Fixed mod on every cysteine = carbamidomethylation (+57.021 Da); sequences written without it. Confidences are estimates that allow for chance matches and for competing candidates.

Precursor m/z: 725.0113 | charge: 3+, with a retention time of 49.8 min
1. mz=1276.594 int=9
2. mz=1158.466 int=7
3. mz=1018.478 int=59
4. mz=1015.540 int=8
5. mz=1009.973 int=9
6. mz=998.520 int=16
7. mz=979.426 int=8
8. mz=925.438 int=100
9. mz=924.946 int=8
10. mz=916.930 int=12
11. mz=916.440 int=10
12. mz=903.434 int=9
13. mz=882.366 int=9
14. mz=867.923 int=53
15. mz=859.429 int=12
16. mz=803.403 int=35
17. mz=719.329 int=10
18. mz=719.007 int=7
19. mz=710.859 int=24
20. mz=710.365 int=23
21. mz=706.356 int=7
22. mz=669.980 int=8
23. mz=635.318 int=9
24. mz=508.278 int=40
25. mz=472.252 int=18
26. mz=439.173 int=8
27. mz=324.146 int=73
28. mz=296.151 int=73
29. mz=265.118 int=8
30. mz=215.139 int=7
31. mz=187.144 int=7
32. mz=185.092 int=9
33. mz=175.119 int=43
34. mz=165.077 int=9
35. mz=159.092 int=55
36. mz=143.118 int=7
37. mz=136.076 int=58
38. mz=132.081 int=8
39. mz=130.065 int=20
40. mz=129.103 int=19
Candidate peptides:
1. HWN(+0.98)EWGAFQ(+0.98)PQMQSLRR: secure, 99%
Formula: C97H137N29O27S
Precursor mass error: +7.4 ppm
Explained intensity: 70%
Bond coverage: 7 of 16
Protein's organism: Homo sapiens
Fragment assignments: 159.092: immonium W | 175.119: y1 | 296.151: a2 | 324.146: b2 | 439.173: b3 | 508.278: y8^2 | 710.365: y12^2 | 719.007: parent-18^3 | 719.329: parent-17^3 | 803.403: y13^2 | 867.923: y14^2 | 916.440: y15-18^2 | 916.930: y15-17^2 | 925.438: y15^2 | 998.520: y8-17 | 1009.973: y16-17^2 | 1015.540: y8 | 1018.478: y16^2 | 1158.466: b9

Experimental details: The material is from Homo sapiens. Recorded for this sample: material: lens fiber cells; extract: urea-insoluble fraction; lens region: inner nucleus. Digested with trypsin. Instrument used: Q Exactive. Fragmentation used: HCD.